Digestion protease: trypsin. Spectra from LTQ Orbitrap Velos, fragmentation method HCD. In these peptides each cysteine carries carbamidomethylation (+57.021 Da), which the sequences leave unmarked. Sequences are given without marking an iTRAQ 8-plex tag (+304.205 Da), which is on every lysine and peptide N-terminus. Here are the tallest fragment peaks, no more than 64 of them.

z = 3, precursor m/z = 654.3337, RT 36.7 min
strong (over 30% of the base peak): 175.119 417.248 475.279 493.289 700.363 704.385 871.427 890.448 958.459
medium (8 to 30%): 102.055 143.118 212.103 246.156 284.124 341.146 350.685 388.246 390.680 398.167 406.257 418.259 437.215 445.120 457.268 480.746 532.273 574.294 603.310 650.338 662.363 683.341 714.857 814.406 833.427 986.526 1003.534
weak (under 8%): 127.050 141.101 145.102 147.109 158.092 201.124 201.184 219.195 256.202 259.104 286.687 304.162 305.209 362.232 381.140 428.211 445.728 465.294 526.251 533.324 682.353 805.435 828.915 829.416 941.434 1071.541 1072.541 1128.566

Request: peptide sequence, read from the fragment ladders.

Precursor: m/z 654.3337; charge: 3+; neutral mass: 1959.979 Da.

y series from the C-terminal end, starting value H2O + H+ (19.018):
y1 175.119: +156.101 = R
y2 304.162: +129.043 = E
y3 417.248: +113.086 = L/I
y4 532.273: +115.025 = D
y5 603.310: +71.037 = A
y6 700.363: +97.053 = P
y7 814.406: +114.043 = N
y8 871.427: +57.021 = G
y9 958.459: +87.032 = S
y10 1071.541: +113.082 = L/I
y11 1128.566: +57.025 = G
End of the y ladder to MH+: 832.42 = unidentified residues

For the b series, read from the N-terminus and start from a proton (1.007):
b1 406.257: +405.250 = T with the terminal +304.21
b2 493.289: +87.032 = S
b4 704.385: +211.096 = maybe N + P; order not shown
b5 833.427: +129.042 = E
b6 890.448: +57.021 = G
b7 1003.534: +113.086 = L/I

What the steps support is TS{211.096}EGLSGNPADLER; they leave the rest open. Leu and Ile weigh the same, so both are written L.

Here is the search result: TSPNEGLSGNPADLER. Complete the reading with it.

211.096 = PN (calculated 211.096)
The whole peptide comes to 1959.980 Da, against 1959.979 measured.

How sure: 0.99
Peak assignments: y1 (175.12), y2 (304.16), y3 (417.25), y4 (532.27), y5 (603.31), y6 (700.36), y6^2 (350.69), y7 (814.41), y8 (871.43), y9 (958.46), y10 (1071.54), y11 (1128.57), b1 (406.26), b2 (493.29), b4 (704.39), b5 (833.43), b6 (890.45), b7 (1003.53), y1-17 (158.09), y6-18 (682.35), y6-17 (683.34), y9-17 (941.43), b2-18 (475.28), a2 (465.29), a5 (805.44), int LS (201.12), int PN (212.10), int SGN (259.10), int PAD (284.12), int PNE (341.15), int PNEG (398.17), int PADLE (526.25), E immonium (102.06), intact tag (305.21), y3 13C (418.26), y10 13C (1072.54)